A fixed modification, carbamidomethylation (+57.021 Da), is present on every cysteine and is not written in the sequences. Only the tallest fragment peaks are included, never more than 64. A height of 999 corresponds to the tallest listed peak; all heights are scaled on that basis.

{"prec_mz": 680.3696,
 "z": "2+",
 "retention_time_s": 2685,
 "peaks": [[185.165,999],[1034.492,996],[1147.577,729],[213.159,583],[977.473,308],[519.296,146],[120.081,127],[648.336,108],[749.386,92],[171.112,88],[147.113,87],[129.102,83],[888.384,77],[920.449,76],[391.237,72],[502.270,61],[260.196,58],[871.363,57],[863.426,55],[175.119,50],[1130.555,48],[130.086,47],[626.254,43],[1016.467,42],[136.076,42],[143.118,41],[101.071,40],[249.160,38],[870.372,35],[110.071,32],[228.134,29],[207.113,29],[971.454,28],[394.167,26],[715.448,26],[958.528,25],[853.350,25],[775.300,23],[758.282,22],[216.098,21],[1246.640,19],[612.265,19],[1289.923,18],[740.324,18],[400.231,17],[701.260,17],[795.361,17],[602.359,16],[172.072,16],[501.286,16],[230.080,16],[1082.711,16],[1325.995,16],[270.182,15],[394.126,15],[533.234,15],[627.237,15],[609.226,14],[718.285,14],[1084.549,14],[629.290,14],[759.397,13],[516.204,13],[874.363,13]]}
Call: IVLGGGNTEQMLK
Match probability: 99%
Chemical formula: C58H102N16O19S; Calculated monoisotopic mass: 1358.7228 Da; Mass error: +1.4 ppm; Share of listed intensity explained: 82%; Protein: Putative p30 dbc protein (G4VSY1); Residues: 726-738; Taxon: Schistosoma mansoni; Precursor neutral mass: 1358.725 Da; Stretches of unproven order: none
Peak labels:
101.07: Q immonium
129.10: y(1)-H2O+
130.09: y(1)-NH3+
143.12: internal-LG-CO
147.11: y(1)+
171.11: internal-LG
172.07: internal-GN
185.17: a(2)+
213.16: b(2)+
216.10: internal-NT
228.13: internal-LGG
260.20: y(2)+
270.18: internal-VLG
391.24: y(3)+
501.29: y(4)-H2O+
502.27: y(4)-NH3+
519.30: y(4)+
648.34: y(5)+
749.39: y(6)+
863.43: y(7)+
920.45: y(8)+
977.47: y(9)+
1034.49: y(10)+
1130.56: y(11)-NH3+
1147.58: y(11)+
1246.64: y(12)+

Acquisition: Sample species: Schistosoma mansoni. The sample: material: esophageal fragment; time: adult, 45 days after mouse infection. Proteins were digested with trypsin.